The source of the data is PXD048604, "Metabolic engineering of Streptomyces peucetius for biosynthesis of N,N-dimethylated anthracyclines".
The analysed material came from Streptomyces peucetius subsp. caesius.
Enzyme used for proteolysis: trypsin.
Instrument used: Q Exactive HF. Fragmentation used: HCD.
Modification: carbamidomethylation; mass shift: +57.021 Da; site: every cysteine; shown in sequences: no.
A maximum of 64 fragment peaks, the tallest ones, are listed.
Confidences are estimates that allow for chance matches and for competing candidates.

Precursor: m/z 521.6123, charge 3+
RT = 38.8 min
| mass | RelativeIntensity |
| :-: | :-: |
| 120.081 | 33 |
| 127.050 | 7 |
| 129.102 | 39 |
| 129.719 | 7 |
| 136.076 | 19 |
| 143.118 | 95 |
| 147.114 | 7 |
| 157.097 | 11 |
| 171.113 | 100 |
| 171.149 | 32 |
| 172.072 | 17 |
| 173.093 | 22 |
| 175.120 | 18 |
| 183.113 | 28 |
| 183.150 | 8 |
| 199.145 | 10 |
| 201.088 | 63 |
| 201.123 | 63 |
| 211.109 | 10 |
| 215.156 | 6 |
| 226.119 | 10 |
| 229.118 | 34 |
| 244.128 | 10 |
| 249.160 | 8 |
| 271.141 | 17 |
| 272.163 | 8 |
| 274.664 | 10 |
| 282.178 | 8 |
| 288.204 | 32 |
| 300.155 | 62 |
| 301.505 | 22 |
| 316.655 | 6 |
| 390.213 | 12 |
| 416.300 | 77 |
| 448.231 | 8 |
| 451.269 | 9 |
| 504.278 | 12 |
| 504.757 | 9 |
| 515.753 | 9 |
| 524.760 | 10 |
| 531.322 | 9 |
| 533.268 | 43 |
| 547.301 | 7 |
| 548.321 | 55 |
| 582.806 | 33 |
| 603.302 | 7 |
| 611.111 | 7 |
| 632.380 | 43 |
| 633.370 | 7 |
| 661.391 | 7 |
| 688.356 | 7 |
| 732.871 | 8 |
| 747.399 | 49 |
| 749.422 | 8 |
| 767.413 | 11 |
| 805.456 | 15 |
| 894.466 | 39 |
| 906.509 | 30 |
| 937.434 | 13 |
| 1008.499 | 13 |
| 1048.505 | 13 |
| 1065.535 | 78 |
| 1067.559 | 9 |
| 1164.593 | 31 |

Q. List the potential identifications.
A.
#1 VAEVVGNFDTDLRK, confident

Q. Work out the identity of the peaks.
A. y1 147.114, y3 416.300, y4 531.322, y5 632.380, y6 747.399, y7 894.466, y8 1008.499, y8^2 504.757, y9 1065.535, y9^2 533.268, y10 1164.593, y10^2 582.806, b2 171.113, b3 300.155, y1-H2O 129.102, y9-NH3 1048.505, y9-NH3^2 524.760, y12-NH3^2 688.356, a2 143.118, a3 272.163, int VG 157.097, int VV-CO 171.149, int GN 172.072, int AE-CO 173.093, int VV 199.145, int AE 201.088, int EV-CO 201.123, int EV-H2O 211.109, int EV 229.118, int VGN 271.141, Imm-F 120.081
Probable co-eluting peptide: KAVDKITGSLPLYR/3 at m/z 520.98, with y1 175.120, y3 451.269, y4 548.321, y7 805.456, y8 906.509